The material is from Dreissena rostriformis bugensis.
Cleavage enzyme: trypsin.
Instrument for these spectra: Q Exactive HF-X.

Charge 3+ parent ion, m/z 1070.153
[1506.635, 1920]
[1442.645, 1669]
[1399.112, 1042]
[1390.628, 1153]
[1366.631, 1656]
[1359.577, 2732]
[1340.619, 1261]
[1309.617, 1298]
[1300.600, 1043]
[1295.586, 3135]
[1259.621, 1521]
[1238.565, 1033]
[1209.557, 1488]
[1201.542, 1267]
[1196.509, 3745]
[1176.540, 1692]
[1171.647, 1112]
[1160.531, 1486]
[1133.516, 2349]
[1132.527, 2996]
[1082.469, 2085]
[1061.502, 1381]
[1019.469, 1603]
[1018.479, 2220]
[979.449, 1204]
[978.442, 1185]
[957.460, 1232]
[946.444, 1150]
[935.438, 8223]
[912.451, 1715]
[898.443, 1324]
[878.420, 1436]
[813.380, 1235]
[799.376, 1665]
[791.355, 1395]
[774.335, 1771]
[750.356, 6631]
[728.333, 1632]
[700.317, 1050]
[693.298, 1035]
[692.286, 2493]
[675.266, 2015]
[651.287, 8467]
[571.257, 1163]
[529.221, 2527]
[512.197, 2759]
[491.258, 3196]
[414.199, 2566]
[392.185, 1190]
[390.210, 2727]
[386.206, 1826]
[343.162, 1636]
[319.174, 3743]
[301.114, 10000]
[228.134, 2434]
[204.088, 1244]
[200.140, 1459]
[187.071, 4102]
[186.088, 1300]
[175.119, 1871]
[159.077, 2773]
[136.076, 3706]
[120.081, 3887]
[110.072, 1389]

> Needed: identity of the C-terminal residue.
Arginine, written R.

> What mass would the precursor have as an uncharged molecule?
Using (m/z − 1.00728) × 3, the mass is 3207.437 Da.

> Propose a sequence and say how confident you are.
DANLDYVVEYAHQALFYNM(+15.99)GQVC(+57.02)TAGSR [0.99]

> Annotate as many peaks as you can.
mz,ion
110.072,imm H
120.081,imm F
136.076,imm Y
159.077,a(2)
175.119,y(1)
186.088,int. AN
187.071,b(2)
200.140,int. NL-CO
228.134,int. NL
301.114,b(3)
319.174,y(3)
343.162,int. NLD
386.206,a(4)
390.210,y(4)
392.185,int. LDY
414.199,b(4)
491.258,y(5)
512.197,b(5)-NH3
529.221,b(5)
651.287,y(6)
675.266,b(6)-NH3
692.286,b(6)
750.356,y(7)
774.335,b(7)-NH3
791.355,b(7)
878.420,y(8)
935.438,y(9)
946.444,y(17)-CH4SO(2+)
978.442,y(17)(2+)
1018.479,y(10)-CH4SO
1019.469,b(9)
1082.469,y(10)
1196.509,y(11)
1209.557,y(21)(2+)
1295.586,y(12)-CH4SO
1340.619,y(23)(2+)
1359.577,y(12)
1390.628,b(12)
1442.645,y(13)-CH4SO
1506.635,y(13)

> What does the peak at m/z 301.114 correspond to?
m/z 301.114 is identified as b(3), representing the first 3 residues (DAN), charge 1+.